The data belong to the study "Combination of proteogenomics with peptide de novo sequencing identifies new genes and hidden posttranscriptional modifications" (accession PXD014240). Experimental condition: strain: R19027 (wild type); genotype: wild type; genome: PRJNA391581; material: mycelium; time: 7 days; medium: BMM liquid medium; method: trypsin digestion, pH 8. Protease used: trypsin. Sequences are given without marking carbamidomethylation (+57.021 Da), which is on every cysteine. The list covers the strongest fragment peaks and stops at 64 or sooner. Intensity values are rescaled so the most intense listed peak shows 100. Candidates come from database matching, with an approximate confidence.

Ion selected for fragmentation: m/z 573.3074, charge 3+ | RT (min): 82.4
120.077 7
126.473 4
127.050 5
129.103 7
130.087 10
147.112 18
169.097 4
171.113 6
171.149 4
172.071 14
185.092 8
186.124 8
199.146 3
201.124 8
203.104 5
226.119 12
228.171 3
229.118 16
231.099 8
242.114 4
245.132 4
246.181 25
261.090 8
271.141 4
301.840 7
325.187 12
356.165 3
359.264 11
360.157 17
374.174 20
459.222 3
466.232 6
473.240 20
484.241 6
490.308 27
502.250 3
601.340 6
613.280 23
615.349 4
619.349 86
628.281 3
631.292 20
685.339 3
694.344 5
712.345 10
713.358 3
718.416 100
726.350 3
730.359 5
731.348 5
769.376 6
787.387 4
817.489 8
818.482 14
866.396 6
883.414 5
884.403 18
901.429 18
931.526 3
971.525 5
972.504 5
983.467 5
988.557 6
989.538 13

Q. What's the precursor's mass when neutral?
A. The value is 1716.900 Da, the product of (m/z − 1.00728) and 3.

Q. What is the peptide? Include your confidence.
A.
1. LGTTEEVGNVVEMLVK, 99%

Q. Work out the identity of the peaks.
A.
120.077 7 ?
126.473 4 ?
127.050 5 ?
129.103 7 y1-H2O
130.087 10 y1-NH3
147.112 18 y1
169.097 4 ?
171.113 6 b2
171.149 4 int VV-CO
172.071 14 int GN
185.092 8 int TT-H2O
186.124 8 ?
199.146 3 int VV
201.124 8 int EV-CO
203.104 5 int TT
226.119 12 ?
228.171 3 y2-H2O
229.118 16 int EV
231.099 8 int TE
242.114 4 ?
245.132 4 int ML
246.181 25 y2
261.090 8 int EM
271.141 4 int VGN
301.840 7 ?
325.187 12 ?
356.165 3 int EML-H2O
359.264 11 y3
360.157 17 int VEM
374.174 20 int EML
459.222 3 ?
466.232 6 ?
473.240 20 int VEML
484.241 6 b5-H2O
490.308 27 y4
502.250 3 b5
601.340 6 y5-H2O
613.280 23 b6-H2O
615.349 4 ?
619.349 86 y5
628.281 3 ?
631.292 20 b6
685.339 3 ?
694.344 5 ?
712.345 10 b7-H2O
713.358 3 ?
718.416 100 y6
726.350 3 ?
730.359 5 b7
731.348 5 ?
769.376 6 b8-H2O
787.387 4 b8
817.489 8 y7
818.482 14 ?
866.396 6 ?
883.414 5 b9-H2O
884.403 18 b9-NH3
901.429 18 b9
931.526 3 y8
971.525 5 y9-NH3
972.504 5 ?
983.467 5 b10-NH3
988.557 6 y9
989.538 13 ?

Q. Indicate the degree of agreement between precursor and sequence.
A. Referenced to the computed m/z of 573.3062, the error is +2.1 ppm.

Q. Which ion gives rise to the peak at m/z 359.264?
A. m/z 359.264 = y3; the last 3 residues (LVK), charge 1+.

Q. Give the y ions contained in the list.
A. y1, y2, y3, y4, y5, y6, y7, y8 and y9.